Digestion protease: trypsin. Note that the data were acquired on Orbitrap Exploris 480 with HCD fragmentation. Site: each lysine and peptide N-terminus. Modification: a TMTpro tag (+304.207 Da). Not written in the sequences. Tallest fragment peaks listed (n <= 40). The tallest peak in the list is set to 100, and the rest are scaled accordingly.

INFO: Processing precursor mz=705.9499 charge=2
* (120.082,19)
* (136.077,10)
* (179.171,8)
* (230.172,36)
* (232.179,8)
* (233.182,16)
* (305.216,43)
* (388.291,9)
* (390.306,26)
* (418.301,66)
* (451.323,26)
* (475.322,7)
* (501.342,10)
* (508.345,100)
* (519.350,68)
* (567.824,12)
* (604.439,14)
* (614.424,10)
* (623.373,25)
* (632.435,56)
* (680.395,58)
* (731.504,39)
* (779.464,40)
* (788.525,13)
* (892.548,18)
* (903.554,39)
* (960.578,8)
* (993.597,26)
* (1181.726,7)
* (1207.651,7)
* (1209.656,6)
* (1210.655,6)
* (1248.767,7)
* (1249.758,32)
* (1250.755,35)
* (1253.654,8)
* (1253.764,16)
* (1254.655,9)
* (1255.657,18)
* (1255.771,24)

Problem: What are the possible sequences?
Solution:
  LTIVGDGK - 99%

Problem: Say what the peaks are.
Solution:
whole tag 305.216
a1 390.306
b1 418.301
y1 451.323
b2-18 501.342
y2 508.345
b2 519.350
a3 604.439
b3-18 614.424
y3 623.373
b3 632.435
y4 680.395
b4 731.504
y5 779.464
b5 788.525
y6 892.548
b6 903.554
b7 960.578
y7 993.597

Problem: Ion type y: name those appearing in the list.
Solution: y1, y2, y3, y4, y5, y6 and y7.